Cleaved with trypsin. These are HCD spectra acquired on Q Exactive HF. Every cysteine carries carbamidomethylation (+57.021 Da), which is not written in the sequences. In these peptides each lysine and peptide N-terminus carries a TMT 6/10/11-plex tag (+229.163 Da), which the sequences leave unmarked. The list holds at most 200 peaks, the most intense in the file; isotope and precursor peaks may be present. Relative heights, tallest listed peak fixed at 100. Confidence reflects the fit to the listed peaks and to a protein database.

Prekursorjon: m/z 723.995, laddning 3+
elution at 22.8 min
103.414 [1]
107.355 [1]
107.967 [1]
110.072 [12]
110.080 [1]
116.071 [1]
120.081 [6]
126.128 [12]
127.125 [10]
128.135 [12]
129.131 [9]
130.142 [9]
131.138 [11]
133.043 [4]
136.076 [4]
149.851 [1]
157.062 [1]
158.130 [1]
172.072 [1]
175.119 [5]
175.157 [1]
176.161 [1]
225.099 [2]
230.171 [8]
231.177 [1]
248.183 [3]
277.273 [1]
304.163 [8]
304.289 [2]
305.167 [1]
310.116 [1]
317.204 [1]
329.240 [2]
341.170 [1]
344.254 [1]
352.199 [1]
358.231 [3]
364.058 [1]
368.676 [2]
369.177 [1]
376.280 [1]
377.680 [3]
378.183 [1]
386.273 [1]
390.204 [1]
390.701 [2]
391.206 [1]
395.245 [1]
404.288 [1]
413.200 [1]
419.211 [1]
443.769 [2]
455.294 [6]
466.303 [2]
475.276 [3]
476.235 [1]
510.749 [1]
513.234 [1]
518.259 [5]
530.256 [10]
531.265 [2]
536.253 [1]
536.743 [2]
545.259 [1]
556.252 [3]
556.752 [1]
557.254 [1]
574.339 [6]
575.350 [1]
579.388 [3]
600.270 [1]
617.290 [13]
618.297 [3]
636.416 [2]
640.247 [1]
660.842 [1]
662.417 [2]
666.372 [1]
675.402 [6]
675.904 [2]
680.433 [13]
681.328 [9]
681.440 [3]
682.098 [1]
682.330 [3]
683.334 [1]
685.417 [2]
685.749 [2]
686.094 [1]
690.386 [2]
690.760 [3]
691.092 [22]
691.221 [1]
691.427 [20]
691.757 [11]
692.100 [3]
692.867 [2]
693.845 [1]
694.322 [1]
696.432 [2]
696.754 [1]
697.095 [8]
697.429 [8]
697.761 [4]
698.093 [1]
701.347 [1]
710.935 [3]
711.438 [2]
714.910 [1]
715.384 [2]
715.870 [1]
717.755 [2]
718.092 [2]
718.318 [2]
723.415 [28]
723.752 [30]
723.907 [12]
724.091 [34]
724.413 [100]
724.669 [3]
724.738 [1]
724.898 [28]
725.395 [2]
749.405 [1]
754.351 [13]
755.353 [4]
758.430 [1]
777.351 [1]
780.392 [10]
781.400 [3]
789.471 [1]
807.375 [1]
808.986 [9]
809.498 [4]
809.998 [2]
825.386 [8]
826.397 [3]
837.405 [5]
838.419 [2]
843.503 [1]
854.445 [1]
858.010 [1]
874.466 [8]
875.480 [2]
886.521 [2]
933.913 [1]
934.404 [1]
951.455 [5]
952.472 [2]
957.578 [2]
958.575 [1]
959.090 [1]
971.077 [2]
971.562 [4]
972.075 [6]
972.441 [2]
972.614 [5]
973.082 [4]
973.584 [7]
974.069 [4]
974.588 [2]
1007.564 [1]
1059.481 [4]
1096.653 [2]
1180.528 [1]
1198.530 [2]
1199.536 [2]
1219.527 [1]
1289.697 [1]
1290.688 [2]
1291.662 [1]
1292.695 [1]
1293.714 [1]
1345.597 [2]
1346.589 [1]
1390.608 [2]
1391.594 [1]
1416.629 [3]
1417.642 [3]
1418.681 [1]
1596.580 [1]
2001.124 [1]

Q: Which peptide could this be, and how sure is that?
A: CQYVGNCSFAHSPEER (firm)

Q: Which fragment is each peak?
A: 754.351 [y6]; 617.290 [y5]; 128.135 [tag reporter]; 110.072 [H immonium]; 126.128 [tag reporter]; 131.138 [tag reporter]; 127.125 [tag reporter]; 780.392 [b4]; 530.256 [y4]; 130.142 [tag reporter]; 681.328 [b3]; 129.131 [tag reporter]; 304.163 [y2]; 825.386 [y7]; 230.171 [tag ion]; 120.081 [F immonium]; 837.405 [b5]; 175.119 [y1]; 951.455 [b6]; 518.259 [b2]; 1059.481 [y9]; 133.043 [C(cam) immonium]; 755.353 [y6 isotope]; 136.076 [Y immonium]; 618.297 [y5 isotope]; 1416.629 [b10]; 377.680 [y6++]; 1417.642 [b10 isotope]; 781.400 [b4 isotope]; 682.330 [b3 isotope]; 1198.530 [b8]; 972.441 [y8]; 1345.597 [b9]; 368.676 [y6-H2O++]; 1390.608 [y12]; 718.318 [parent-NH3+++]; 225.099 [int(HS)]; 1199.536 [b8 isotope]; 513.234 [y4-NH3]; 390.204 [b1]; 172.072 [int(GN)]; 933.913 [b14++]; 369.177 [y6-H2O++ isotope]; 777.351 [b11++]; 1180.528 [b8-H2O]; 1219.527 [y10]; 1346.589 [b9 isotope]; 305.167 [y2 isotope]; 807.375 [y7-H2O]; 600.270 [y5-NH3]; 413.200 [y7++]; 378.183 [y6++ isotope]; 683.334 [b3 2nd isotope]
Likely interfering peptide: SSAVPSPCGK [z=2] - 376.280 [y1]; 475.276 [b3]; 574.339 [b4]; 690.386 [y4]; 758.430 [b6]; 874.466 [y6]